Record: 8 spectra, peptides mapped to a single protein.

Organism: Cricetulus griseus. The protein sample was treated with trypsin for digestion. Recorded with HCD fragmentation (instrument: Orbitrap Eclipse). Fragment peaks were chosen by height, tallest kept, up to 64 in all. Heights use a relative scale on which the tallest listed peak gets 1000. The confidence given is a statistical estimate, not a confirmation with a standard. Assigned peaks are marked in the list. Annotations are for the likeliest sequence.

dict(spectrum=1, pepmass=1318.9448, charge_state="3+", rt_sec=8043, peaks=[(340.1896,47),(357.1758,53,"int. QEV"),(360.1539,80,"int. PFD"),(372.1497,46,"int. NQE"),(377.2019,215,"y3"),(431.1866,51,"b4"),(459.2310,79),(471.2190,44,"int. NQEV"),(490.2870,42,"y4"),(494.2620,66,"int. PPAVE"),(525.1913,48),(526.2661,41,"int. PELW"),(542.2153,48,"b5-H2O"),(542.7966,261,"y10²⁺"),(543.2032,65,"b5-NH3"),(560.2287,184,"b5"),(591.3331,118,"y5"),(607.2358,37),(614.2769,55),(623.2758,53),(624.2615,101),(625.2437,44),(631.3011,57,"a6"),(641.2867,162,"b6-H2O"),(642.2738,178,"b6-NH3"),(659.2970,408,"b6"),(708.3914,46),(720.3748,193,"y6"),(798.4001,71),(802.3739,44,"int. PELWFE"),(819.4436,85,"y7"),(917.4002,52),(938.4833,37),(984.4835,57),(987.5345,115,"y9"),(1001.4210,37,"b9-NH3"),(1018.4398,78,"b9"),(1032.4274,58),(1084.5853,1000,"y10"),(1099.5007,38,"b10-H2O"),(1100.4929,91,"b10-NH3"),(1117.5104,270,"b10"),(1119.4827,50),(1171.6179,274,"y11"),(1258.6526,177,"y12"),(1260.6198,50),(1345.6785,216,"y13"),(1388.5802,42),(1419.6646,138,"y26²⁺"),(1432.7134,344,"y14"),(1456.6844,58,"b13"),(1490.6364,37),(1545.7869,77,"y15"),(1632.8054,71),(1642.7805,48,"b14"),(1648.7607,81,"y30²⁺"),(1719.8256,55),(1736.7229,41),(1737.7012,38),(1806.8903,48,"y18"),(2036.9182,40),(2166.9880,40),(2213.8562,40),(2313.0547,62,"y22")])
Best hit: TSNQEVPFDVPELWFEDDSSSLSSSSPPAVETITEK 99%

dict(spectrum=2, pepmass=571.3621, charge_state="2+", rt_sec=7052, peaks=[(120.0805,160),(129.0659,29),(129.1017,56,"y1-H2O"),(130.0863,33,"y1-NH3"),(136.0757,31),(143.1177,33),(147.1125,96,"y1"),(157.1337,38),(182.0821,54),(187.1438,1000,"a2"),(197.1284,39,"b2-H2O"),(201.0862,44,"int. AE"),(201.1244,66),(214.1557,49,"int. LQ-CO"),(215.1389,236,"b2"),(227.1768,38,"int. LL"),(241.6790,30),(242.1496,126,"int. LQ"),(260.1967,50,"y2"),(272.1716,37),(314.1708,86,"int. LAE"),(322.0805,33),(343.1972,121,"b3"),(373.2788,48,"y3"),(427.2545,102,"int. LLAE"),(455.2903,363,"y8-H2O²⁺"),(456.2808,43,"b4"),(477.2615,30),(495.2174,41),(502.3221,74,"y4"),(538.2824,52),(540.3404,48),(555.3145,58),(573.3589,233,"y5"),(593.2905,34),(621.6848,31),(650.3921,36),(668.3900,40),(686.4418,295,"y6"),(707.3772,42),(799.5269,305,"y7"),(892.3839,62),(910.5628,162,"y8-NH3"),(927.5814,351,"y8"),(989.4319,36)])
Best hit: TLQLLAEILK 99%

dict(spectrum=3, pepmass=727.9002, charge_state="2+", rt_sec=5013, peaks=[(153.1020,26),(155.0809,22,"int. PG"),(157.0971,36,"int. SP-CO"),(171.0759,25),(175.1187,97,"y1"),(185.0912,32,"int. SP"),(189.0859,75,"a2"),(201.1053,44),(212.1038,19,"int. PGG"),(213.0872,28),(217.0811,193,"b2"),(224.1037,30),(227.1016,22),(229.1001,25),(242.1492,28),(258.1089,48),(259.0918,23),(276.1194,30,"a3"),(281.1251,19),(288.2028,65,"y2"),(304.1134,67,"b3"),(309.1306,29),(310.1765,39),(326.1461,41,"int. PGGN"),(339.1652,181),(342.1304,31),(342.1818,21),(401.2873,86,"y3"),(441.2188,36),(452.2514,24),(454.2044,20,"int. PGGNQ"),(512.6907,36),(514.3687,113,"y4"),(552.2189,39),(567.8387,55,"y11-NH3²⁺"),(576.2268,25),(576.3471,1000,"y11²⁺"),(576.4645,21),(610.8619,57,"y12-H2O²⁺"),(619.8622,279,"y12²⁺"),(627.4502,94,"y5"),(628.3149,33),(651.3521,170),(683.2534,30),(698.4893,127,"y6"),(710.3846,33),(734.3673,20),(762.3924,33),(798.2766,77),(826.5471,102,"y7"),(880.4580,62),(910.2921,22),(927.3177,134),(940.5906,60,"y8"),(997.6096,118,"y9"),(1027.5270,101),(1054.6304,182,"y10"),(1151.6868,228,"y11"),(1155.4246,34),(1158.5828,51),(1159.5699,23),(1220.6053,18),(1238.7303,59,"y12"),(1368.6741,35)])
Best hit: SESPGGNQALLLLR 99%

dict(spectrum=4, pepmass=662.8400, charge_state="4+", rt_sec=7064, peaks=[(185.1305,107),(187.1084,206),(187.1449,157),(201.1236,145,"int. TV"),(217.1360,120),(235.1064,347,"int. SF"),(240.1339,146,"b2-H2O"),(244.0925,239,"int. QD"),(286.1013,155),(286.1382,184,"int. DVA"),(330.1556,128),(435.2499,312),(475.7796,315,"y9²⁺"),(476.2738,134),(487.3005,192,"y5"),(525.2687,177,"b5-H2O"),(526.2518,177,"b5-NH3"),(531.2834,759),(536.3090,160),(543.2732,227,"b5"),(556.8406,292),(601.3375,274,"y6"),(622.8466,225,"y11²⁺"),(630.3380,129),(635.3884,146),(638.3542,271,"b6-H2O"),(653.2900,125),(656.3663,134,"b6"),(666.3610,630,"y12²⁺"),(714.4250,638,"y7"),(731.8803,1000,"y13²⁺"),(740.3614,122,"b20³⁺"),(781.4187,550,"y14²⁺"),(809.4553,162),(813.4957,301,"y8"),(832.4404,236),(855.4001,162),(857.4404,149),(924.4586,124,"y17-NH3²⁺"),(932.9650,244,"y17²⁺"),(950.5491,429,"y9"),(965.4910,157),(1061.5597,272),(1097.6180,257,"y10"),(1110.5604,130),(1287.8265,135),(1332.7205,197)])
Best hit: EKDVAIQDSTVMSFFHVLNGAALR 99%

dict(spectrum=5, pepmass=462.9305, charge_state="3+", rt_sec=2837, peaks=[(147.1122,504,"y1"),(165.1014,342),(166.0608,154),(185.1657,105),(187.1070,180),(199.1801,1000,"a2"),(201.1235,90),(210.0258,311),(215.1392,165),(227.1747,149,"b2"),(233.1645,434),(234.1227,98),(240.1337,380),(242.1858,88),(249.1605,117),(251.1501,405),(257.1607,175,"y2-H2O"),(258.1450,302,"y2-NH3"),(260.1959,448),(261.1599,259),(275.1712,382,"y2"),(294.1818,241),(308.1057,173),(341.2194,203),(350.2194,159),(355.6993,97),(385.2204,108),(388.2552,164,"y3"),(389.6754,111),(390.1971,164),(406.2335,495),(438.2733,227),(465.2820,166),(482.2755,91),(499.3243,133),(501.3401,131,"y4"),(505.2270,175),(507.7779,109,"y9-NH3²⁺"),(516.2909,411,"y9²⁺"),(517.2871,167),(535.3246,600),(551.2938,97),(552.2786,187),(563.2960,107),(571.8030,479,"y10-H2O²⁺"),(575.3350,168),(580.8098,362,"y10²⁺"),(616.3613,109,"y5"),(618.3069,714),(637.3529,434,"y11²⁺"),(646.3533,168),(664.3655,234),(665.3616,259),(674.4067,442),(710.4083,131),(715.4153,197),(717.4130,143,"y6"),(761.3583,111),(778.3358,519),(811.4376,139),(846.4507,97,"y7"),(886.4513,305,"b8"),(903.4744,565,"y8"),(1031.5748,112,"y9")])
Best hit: LIEKGETDLIQK 99%
Looks chimeric with: IFEPPPPK, 2+, precursor 462.76. Ions: b2 261.1599, y3 341.2194, y4 438.2733, y5 535.3246, y6 664.3655, y7 811.4376

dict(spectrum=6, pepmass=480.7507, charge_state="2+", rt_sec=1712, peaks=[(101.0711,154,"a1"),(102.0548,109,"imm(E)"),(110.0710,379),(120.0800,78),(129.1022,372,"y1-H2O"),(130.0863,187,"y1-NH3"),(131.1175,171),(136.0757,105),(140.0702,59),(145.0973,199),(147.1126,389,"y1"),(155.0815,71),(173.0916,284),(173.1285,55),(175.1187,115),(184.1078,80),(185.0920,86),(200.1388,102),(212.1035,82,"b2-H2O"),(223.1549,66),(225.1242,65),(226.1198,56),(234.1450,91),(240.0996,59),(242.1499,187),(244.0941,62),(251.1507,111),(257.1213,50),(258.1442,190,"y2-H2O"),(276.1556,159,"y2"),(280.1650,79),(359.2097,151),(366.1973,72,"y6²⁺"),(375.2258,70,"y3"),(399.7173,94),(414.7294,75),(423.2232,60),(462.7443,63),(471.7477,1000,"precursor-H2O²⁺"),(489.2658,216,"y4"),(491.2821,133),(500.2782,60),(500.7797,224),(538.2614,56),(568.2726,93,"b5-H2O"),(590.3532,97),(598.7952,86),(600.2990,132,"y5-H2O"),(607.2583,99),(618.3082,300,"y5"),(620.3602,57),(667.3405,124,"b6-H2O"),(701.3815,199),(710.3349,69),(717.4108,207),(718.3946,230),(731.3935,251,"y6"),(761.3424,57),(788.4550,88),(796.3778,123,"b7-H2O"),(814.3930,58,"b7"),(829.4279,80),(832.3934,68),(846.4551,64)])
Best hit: QTLENVEK 99%

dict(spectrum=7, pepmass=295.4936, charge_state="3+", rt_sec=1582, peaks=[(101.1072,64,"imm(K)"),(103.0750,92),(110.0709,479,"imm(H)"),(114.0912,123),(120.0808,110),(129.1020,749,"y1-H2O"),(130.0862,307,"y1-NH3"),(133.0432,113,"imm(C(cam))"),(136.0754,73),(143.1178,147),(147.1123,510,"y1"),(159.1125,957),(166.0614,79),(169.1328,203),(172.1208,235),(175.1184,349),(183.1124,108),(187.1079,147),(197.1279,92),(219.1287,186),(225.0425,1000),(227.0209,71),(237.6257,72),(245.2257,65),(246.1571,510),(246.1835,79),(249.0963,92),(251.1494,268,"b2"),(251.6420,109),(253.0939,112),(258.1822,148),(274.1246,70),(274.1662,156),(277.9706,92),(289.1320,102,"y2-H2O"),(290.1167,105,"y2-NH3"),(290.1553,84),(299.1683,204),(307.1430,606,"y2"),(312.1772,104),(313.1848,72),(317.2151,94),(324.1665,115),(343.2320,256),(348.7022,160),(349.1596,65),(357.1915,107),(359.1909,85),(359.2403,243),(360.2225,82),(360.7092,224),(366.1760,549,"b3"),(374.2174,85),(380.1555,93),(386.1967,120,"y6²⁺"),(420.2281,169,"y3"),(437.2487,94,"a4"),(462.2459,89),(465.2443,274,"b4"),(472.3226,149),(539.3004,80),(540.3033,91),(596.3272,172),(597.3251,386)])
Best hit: IHDVLC(+57.02)K 99%

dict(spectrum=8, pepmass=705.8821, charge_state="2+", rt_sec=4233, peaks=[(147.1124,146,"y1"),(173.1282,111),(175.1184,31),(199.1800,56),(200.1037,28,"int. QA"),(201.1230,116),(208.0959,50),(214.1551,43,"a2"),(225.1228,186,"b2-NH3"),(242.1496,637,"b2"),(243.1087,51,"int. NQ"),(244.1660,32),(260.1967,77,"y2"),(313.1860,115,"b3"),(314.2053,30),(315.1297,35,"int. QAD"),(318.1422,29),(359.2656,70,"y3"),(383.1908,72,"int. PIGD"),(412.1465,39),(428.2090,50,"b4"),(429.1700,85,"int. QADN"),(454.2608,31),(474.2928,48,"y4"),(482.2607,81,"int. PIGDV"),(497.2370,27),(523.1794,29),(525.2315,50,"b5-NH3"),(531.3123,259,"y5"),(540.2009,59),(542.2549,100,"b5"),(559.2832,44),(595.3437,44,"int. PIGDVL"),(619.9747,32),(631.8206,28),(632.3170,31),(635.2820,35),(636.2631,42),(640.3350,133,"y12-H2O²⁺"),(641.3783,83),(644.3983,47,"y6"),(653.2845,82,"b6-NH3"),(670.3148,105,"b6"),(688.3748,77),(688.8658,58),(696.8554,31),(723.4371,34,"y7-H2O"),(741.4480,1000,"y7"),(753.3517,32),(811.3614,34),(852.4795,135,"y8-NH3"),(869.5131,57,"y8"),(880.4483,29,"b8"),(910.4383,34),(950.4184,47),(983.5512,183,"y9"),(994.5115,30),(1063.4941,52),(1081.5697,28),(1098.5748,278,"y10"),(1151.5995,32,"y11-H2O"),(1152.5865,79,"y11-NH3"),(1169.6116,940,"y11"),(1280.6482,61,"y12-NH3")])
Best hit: LQADNQPIGDVLK 99%

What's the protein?
Leucine-rich PPR motif-containing protein, mitochondrial (Lrpprc, G3GV47).

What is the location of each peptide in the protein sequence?
SESPGGNQALLLLR (114-127), QTLENVEK (287-294), LQADNQPIGDVLK (670-682), EKDVAIQDSTVMSFFHVLNGAALR (775-798), IHDVLCK (857-863), LIEKGETDLIQK (864-875), TLQLLAEILK (991-1000), TSNQEVPFDVPELWFEDDSSSLSSSSPPAVETITEK (1001-1036).

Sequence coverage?
124 of 1392 residues (9%).